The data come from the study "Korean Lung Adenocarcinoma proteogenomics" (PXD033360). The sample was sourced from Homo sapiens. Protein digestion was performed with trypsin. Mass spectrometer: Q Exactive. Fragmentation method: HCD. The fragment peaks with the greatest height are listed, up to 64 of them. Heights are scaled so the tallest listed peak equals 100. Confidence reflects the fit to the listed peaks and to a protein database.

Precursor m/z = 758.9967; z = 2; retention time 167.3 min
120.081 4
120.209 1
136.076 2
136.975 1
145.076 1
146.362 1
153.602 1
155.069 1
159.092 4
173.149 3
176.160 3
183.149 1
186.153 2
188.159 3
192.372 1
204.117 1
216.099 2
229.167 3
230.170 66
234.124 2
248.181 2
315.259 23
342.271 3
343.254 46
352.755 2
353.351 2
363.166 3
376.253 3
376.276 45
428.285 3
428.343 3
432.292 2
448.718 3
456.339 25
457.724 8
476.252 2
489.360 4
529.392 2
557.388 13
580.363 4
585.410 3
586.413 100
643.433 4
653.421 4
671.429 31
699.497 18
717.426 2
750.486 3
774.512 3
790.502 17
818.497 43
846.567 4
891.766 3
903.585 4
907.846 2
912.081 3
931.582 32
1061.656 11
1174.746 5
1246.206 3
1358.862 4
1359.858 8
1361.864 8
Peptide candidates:
1) (tmt)-LLTNFLPLK(tmt) - secure
PTMs: a TMT 6/10/11-plex tag on the N-terminus and a TMT 6/10/11-plex tag on K9 | Formula: C68[13C]8H127N13[15N]2O16 | Theoretical neutral mass: 1515.9794 Da | Error: -0.4 ppm | Intensity explained: 83% | Bond coverage: 8 of 8 | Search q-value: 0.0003 | Source protein: GTP-binding protein 10 (GTPBP10, A4D1E9) | Protein positions: 127-135 | Measured neutral mass: 1515.979 Da | Stretches of unproven order: none
What each peak is: 120.081: imm. F | 216.099: int TN | 230.170: tag ion | 315.259: a(1) | 343.254: b(1) | 363.166: int TNF | 376.276: y(1) | 428.343: a(2) | 456.339: b(2) | 476.252: int LTNF | 489.360: y(2) | 529.392: a(3) | 557.388: b(3) | 586.413: y(3) | 643.433: a(4) | 653.421: b(4)-H2O | 671.429: b(4) | 699.497: y(4) | 750.486: prec-NH3++ | 790.502: a(5) | 818.497: b(5) | 846.567: y(5) | 903.585: a(6) | 931.582: b(6) | 1061.656: y(7) | 1174.746: y(8)